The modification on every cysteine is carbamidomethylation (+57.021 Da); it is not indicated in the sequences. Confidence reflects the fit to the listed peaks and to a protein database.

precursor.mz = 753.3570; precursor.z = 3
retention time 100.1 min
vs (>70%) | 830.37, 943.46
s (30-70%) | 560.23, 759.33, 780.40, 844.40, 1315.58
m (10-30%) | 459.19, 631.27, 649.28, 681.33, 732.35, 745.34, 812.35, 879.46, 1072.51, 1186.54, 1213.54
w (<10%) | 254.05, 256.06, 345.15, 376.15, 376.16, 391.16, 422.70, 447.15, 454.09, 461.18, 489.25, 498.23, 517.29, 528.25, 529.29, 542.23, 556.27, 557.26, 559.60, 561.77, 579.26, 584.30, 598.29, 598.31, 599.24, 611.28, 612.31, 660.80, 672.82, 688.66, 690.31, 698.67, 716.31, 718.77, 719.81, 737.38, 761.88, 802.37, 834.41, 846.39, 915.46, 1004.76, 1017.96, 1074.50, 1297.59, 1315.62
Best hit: TPM(ox)DVAQAIENEVVM(ox)EFFR
Match confidence: 99%
Monoisotopic mass: 2257.0395 Da | Backbone bonds with an ion: 11 of 18 | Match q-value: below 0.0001 | Protein match: asparaginase (LPP60, B5X1B1) | Order not fixed by the main ion series: T1-V5, E16-R19
What each peak is:
m/z 830.37: b_8
m/z 943.46: b_9
m/z 844.40: y_6
m/z 780.40: y_6-64
m/z 1315.58: b_12
m/z 759.33: b_7
m/z 560.23: b_5
m/z 745.34: y_5
m/z 1072.51: b_10
m/z 1186.54: b_11
m/z 631.27: b_6
m/z 681.33: y_5-64
m/z 812.35: b_8-18
m/z 879.46: b_9-64
m/z 459.19: int PM(ox)DV
m/z 598.31: y_4
m/z 1315.62: y_10
m/z 528.25: y_8-17^2
m/z 542.23: b_5-18
m/z 915.46: a_9
m/z 422.70: y_6^2
m/z 1297.59: b_12-18

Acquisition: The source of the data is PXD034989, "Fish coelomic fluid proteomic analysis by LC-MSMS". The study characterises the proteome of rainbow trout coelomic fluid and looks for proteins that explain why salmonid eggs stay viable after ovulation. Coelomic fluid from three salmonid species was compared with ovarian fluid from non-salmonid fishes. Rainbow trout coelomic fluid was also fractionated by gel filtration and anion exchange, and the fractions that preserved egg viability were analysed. Peptides were generated by digestion with trypsin. Analysis was carried out on timsTOF Pro.